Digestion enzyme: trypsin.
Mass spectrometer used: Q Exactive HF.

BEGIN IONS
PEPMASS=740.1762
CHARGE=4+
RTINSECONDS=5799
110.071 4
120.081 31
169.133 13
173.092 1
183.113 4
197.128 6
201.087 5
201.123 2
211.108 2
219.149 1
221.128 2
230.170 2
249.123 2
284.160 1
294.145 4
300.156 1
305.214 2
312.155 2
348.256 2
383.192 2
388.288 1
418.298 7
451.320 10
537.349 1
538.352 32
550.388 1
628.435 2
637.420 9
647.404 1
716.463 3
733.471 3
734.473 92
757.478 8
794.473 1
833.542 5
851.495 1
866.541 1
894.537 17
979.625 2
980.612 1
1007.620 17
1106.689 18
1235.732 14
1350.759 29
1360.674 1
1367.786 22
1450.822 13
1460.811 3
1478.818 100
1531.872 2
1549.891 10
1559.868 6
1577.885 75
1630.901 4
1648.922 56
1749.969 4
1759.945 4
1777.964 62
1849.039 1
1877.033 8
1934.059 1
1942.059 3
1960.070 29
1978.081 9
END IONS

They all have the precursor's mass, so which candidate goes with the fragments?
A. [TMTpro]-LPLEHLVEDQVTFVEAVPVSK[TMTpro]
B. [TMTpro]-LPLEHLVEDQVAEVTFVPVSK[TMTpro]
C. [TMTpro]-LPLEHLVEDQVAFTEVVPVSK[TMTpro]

[TMTpro]-LPLEHLVEDQVAEVTFVPVSK[TMTpro], labeled B.

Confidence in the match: 99%
Identified fragments: b10 = 1478.818 | y4 = 734.473 | b11 = 1577.885 | b13 = 1777.964 | b12 = 1648.922 | y2 = 538.352 | immonium F = 120.081 | b15-H2O = 1960.070 | b9 = 1350.759 | b7 = 1106.689 | b6 = 1007.620 | b5 = 894.537 | b8 = 1235.732 | a10 = 1450.822 | int. VP-CO = 169.133 | y1 = 451.320 | a11 = 1549.891 | y3 = 637.420 | b15 = 1978.081 | b4 = 757.478 | b14 = 1877.033 | b1 = 418.298 | b11-H2O = 1559.868 | int. VP = 197.128 | int. AE = 201.087 | y5 = 833.542 | a13 = 1749.969 | immonium H = 110.071 | int. VT-H2O = 183.113 | b12-H2O = 1630.901 | b13-H2O = 1759.945 | b10-H2O = 1460.811 | y4-H2O = 716.463 | int. TF-CO = 221.128 | cleaved tag = 305.214 | int. VT = 201.123 | b3 = 628.435 | int. TF = 249.123 | a6 = 979.625 | y15-NH3 = 1934.059 | int. VAE = 300.156 | y6 = 980.612 | a5 = 866.541 | a14 = 1849.039 | int. PVS = 284.160 | int. AE-CO = 173.092